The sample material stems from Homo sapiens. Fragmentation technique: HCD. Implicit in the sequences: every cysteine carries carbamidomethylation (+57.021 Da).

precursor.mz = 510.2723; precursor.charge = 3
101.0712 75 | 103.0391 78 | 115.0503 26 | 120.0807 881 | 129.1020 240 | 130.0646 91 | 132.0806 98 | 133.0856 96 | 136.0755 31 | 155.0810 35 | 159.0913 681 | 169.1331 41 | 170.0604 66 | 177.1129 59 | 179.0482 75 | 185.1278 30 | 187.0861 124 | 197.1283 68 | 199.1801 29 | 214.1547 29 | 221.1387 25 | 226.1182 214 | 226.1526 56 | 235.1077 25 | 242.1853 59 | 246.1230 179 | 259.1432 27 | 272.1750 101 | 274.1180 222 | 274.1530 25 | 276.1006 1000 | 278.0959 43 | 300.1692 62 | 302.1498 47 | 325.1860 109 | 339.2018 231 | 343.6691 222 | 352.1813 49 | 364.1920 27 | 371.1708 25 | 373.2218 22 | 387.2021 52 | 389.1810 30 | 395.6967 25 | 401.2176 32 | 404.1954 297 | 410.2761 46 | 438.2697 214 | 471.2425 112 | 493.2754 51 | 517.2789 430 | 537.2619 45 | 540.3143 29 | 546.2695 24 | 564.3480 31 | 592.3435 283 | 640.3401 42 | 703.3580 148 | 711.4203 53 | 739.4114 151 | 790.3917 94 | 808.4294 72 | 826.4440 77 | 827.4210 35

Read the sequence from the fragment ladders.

Precursor at m/z 510.2723 and 3+, hence neutral mass 1527.795 Da.

Starting from water plus a proton (19.018), the y series reads from the C-terminus:
y1 179.0482: +160.0304 = C(+57.02)
y2 276.1006: +97.0524 = P
y3 404.1954: +128.0948 = K
y4 517.2789: +113.0835 = L/I
y5 703.3580: +186.0791 = W
y6 790.3917: +87.0337 = S
The last y ion falls 738.41 short of MH+, which corresponds to a stretch that the mass alone does not identify

Start at 1.007 (a proton) and follow the b series from the N-terminus:
b2 197.1283: +196.1210 = a gap that could be P + V
b3 325.1860: +128.0577 = Q
b4 438.2697: +113.0837 = L/I
b6 592.3435: +154.0738 = a gap that could be G + P
b7 739.4114: +147.0679 = F
b8 826.4440: +87.0326 = S

Sequence with mass gaps: {196.1210}QL{154.0738}FSWLKPC. L is written for L/I.

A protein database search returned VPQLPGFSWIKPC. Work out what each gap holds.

VP weighs 196.121, for the gap of 196.1210.
PG weighs 154.074, for the gap of 154.0738.
Peptide mass: 1527.791 Da (calculated).

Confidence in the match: 99%
Identified fragments:
ion	m/z
y(1)	179.0482
y(2)	276.1006
y(3)	404.1954
y(4)	517.2789
y(4)^2+	259.1432
y(5)	703.3580
y(5)^2+	352.1813
y(6)	790.3917
y(6)^2+	395.6967
y(9)^2+	546.2695
b(2)	197.1283
b(3)	325.1860
b(4)	438.2697
b(6)	592.3435
b(7)	739.4114
b(8)	826.4440
y(5)-NH3^2+	343.6691
y(9)-H2O^2+	537.2619
b(8)-H2O	808.4294
a(2)	169.1331
a(4)	410.2761
a(6)	564.3480
a(7)	711.4203
internal PG	155.0810
internal PQ	226.1182
internal KP	226.1526
internal FS	235.1077
internal IK	242.1853
internal SW-CO	246.1230
internal WI-CO	272.1750
internal SW	274.1180
internal WI	300.1692
internal PGF	302.1498
internal PQL	339.2018
internal SWI	387.2021
internal PGFS	389.1810
internal PQLPG	493.2754
internal PQLPGF	640.3401
immonium Q	101.0712
immonium F	120.0807
immonium W	159.0913